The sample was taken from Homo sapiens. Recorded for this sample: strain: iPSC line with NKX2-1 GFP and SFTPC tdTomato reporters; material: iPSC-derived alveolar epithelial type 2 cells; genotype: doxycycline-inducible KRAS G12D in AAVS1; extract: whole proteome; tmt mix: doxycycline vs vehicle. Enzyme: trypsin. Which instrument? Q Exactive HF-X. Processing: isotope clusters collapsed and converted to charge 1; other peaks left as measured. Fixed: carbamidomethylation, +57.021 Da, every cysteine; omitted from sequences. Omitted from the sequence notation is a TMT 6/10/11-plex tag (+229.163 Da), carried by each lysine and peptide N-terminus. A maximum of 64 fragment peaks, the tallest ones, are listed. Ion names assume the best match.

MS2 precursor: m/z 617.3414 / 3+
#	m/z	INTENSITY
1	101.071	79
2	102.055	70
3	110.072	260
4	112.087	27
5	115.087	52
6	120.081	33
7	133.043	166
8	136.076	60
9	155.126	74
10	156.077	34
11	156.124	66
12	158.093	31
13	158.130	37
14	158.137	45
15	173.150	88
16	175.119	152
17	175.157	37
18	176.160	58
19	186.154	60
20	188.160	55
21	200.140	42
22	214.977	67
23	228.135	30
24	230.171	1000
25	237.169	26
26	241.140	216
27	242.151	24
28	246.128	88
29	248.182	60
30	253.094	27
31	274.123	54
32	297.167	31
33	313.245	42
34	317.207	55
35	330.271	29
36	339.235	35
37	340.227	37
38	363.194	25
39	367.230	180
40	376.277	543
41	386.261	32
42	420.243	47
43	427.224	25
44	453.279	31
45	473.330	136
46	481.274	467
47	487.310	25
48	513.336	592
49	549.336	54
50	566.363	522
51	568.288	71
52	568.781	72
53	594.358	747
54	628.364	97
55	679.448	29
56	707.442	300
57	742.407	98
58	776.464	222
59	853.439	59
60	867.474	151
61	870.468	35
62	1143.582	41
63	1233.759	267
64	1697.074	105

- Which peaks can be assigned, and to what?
  y_1 376.277, y_2 513.336, y_3 628.364, y_4 742.407, y_5 870.468, y_7 1143.582, b_1 367.230, b_2 481.274, b_2^2+ 241.140, b_3 594.358, b_4 707.442, b_5 867.474, y_4-17^2+ 363.194, y_5-17 853.439, y_5-17^2+ 427.224, a_1 339.235, a_2 453.279, a_3 566.363, a_4 679.448, internal NI-28 200.140, internal NI 228.135, internal LQ 242.151, internal IC-28 246.128, internal DH 253.094, internal IC 274.123, immonium Q 101.071, immonium H 110.072, immonium C(cam) 133.043, cleaved tag 230.171

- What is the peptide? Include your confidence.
  HNIICLQNDHK
Confidence in the match: 99%